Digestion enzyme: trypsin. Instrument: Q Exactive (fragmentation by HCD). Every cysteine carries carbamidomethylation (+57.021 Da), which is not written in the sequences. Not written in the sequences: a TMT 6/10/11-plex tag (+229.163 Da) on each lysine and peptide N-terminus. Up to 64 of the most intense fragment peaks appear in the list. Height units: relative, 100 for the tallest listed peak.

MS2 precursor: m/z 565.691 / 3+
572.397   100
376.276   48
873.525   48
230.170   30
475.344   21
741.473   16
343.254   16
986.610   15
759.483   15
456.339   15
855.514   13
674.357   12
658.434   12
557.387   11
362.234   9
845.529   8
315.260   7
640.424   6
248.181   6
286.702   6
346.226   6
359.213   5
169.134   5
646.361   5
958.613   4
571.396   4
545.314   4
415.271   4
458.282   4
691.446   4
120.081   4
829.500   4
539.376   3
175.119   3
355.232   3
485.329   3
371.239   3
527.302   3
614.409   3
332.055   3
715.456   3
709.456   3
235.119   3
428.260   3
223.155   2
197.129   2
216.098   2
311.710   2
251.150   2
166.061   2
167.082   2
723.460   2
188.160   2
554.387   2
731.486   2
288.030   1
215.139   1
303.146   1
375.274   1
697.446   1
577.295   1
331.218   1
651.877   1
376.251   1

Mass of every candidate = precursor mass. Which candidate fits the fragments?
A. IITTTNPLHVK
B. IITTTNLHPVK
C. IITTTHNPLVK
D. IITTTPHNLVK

Answer B: IITTTNLHPVK. Matches among the b and y ions: 8 for A, 13 for B, 7 for C and 7 for D.

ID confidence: very strong
Assigned peaks: [(376.276, "y1"), (475.344, "y2"), (572.397, "y3"), (286.702, "y3++"), (709.456, "y4"), (355.232, "y4++"), (343.254, "b1"), (456.339, "b2"), (557.387, "b3"), (658.434, "b4"), (759.483, "b5"), (873.525, "b6"), (986.610, "b7"), (554.387, "y3-H2O"), (691.446, "y4-H2O"), (539.376, "b3-H2O"), (640.424, "b4-H2O"), (741.473, "b5-H2O"), (855.514, "b6-H2O"), (315.260, "a1"), (731.486, "a5"), (845.529, "a6"), (958.613, "a7"), (169.134, "internal-PV-CO"), (197.129, "internal-PV"), (215.139, "internal-IT"), (216.098, "internal-TN"), (223.155, "internal-LH-CO"), (235.119, "internal-HP"), (251.150, "internal-LH"), (230.170, "cleaved tag")]